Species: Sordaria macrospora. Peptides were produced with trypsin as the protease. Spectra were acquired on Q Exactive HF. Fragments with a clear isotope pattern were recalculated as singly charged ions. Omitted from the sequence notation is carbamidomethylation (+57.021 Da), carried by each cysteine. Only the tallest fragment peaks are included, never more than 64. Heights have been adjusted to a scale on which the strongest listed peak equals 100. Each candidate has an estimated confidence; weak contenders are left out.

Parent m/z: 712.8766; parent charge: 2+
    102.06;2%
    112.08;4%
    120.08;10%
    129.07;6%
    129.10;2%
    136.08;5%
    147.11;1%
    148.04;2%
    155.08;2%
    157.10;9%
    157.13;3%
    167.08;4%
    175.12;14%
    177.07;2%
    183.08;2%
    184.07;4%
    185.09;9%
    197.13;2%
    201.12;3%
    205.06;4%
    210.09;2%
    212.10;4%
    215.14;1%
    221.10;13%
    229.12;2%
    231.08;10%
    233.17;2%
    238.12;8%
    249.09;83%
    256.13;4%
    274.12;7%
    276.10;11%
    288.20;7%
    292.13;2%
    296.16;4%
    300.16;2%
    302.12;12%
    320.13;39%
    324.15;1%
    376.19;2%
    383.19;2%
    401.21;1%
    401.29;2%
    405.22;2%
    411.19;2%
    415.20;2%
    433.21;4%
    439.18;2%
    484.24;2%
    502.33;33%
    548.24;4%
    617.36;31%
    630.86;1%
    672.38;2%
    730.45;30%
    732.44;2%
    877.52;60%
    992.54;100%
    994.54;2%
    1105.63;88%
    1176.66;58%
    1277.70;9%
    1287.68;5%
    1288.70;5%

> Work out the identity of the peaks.
175.12: y1 +R; 288.20: y2 +I; 401.29: y3 +L; 502.33: y4 +T; 617.36: y5 +D; 730.45: y6 +I; 877.52: y7 +F; 992.54: y8 +D; 1105.63: y9 +L; 1176.66: y10 +A; 249.09: b2 +M[+15.9949]T; 320.13: b3 +A; 433.21: b4 +L; 548.24: b5 +D; 185.09: b2-CH4SO; 231.08: b2-H2O; 256.13: b3-CH4SO; 302.12: b3-H2O; 415.20: b4-H2O; 221.10: a2; 292.13: a3; 405.22: a4; 197.13: internal TL-H2O; 201.12: internal LD-CO; 215.14: internal TL; 229.12: internal LD; 300.16: internal ALD; 376.19: internal LDF; 401.21: internal TALD; 120.08: F immonium

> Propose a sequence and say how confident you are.
M[+15.9949]TALDFIDTLIR
Reliability: high, 99%

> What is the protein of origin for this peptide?
Elongation factor 3 (SMACR_03040, A0A8S8ZNZ7), residues 153 to 164.